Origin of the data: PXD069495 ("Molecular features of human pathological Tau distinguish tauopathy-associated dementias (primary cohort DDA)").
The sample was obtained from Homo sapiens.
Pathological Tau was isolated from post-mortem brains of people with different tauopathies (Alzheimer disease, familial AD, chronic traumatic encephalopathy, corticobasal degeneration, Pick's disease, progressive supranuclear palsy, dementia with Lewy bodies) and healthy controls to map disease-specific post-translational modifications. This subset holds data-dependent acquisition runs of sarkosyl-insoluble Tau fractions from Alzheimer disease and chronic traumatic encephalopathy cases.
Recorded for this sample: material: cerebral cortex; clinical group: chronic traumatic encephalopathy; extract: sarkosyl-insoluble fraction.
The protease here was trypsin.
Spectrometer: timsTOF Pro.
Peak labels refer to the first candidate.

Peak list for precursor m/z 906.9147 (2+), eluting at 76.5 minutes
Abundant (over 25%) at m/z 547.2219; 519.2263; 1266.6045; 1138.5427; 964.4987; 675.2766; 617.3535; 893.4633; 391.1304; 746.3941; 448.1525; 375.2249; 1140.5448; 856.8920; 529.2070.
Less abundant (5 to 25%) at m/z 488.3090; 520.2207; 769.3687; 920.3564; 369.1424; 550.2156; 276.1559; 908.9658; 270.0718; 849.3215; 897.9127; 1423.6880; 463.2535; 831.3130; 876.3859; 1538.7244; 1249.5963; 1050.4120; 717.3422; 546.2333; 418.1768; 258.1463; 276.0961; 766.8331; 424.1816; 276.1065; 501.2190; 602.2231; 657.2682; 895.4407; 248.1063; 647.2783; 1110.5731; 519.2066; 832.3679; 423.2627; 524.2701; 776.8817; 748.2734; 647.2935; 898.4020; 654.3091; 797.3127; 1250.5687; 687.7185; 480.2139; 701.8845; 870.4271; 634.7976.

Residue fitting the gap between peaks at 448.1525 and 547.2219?
Between the peaks lies a gap of 99.0694, matching valine (V), for which the residue mass is 99.0684.

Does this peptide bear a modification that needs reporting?
Yes. Modification(s): propionamide on C2 and propionamide on C7.

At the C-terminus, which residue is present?
K = lysine.

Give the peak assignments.
y2 +EK 276.1559; y3 +V 375.2249; y4 +L 488.3090; y5 +E 617.3535; y6 +E 746.3941; y7 +F 893.4633; y8 +A 964.4987; y9 +C[+71.0371] 1138.5427; y10 +Q 1266.6045; y13^2+ +DGV 769.3687; b2 +TC[+71.0371] 276.0961; b3 +D 391.1304; b4 +G 448.1525; b5 +V 547.2219; b6 +Q 675.2766; b7 +C[+71.0371] 849.3215; b8 +A 920.3564; y2-H2O 258.1463; y10-NH3 1249.5963; b5-H2O 529.2070; b6-H2O 657.2682; b7-H2O 831.3130; b9-NH3 1050.4120; a2 248.1063; a5 519.2263; a6 647.2783; prec-H2O^2+ 897.9127; prec-NH3^2+ 898.4020

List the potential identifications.
TC[+71.0371]DGVQC[+71.0371]AFEELVEK (confidence 99%)